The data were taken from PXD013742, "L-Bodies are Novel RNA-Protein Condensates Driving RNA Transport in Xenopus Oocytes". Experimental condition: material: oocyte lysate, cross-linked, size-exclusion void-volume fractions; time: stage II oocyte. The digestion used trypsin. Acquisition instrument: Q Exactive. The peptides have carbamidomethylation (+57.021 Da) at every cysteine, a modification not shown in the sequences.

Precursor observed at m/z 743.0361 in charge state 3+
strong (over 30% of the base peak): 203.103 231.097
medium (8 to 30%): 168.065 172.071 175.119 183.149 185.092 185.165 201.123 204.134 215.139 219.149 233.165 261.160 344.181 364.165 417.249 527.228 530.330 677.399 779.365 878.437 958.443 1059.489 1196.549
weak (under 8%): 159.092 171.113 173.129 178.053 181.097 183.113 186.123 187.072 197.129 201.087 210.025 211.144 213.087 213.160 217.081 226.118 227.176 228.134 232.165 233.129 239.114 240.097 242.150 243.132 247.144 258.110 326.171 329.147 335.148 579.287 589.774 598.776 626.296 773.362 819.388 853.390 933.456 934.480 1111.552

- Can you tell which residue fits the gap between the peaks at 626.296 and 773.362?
  A gap of 147.066 fits phenylalanine (F), residue mass 147.068.

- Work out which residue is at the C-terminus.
  Lysine, K.

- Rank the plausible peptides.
  TELFVAAEGIHTGQFVYCGK
Reliability: high, 99%

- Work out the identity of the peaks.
  - 231.097: b2
- 203.103: a2
- 364.165: y3
- 527.228: y4
- 344.181: b3
- 233.165: internal LF-28
- 204.134: y2
- 261.160: internal LF
- 1059.489: y9
- 1196.549: y10
- 958.443: y8
- 219.149: internal FV-28
- 215.139: internal EL-28
- 243.132: internal EL
- 213.087: b2-18
- 247.144: internal FV
- 326.171: b3-18
- 626.296: y5
- 171.113: internal VA
- 933.456: y17-18^2+
- 186.123: y2-18
- 258.110: internal AEG
- 239.114: internal HT
- 329.147: internal AAEG
- 589.774: y10-18^2+
- 819.388: y15^2+
- 242.150: internal VAA
- 187.072: internal EG
- 598.776: y10^2+
- 201.087: internal AE
- 240.097: internal AEG-18
- 773.362: y6